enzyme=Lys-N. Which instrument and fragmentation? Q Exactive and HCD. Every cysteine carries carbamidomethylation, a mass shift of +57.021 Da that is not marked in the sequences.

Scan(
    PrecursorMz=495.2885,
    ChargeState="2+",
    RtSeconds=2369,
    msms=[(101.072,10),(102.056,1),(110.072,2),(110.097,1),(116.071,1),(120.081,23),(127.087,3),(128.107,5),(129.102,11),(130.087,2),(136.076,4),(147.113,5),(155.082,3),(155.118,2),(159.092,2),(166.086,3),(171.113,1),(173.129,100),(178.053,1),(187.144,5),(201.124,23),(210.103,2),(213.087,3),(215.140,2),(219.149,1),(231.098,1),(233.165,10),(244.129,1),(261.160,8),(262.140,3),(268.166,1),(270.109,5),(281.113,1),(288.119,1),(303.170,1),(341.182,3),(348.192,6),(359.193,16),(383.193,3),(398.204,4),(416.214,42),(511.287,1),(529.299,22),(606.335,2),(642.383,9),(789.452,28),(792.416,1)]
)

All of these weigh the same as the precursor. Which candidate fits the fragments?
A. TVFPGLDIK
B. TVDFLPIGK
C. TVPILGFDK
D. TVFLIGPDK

Candidate D. Per candidate, the matched b and y ions number 5 for A, 3 for B, 4 for C and 9 for D.

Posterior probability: 99%
Fragment assignments: 120.081: imm(F); 127.087: internal GP-CO; 129.102: y1-H2O; 130.087: y1-NH3; 147.113: y1; 155.082: internal GP; 171.113: internal IG; 173.129: a2; 201.124: b2; 213.087: internal PD; 233.165: internal FL-CO; 244.129: y2-H2O; 261.160: internal FL; 262.140: y2; 268.166: internal IGP; 270.109: internal GPD; 341.182: y3-H2O; 348.192: b3; 359.193: y3; 383.193: internal IGPD; 398.204: y4-H2O; 416.214: y4; 511.287: y5-H2O; 529.299: y5; 642.383: y6; 789.452: y7